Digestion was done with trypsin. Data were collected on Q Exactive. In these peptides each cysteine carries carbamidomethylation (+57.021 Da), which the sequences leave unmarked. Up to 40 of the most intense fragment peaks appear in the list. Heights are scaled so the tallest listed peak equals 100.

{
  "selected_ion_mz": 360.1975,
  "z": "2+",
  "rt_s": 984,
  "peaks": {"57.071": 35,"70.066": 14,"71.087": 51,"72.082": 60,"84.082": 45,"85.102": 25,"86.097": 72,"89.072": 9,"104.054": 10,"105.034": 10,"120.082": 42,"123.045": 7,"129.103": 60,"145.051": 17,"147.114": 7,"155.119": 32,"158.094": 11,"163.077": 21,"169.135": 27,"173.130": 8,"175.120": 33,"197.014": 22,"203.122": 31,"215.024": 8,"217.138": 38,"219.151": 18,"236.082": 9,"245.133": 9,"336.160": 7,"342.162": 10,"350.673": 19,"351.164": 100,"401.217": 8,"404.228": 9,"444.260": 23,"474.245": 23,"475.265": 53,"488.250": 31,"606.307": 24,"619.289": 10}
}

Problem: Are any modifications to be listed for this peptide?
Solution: None to report.

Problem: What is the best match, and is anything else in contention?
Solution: IMASAAR, 99%

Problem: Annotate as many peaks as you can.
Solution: imm L/I at 86.10, imm M at 104.05, y_1-NH3 at 158.09, y_1 at 175.12, a_2 at 217.14, b_2 at 245.13, y_4 at 404.23, b_5 at 474.25, y_5 at 475.27, y_6 at 606.31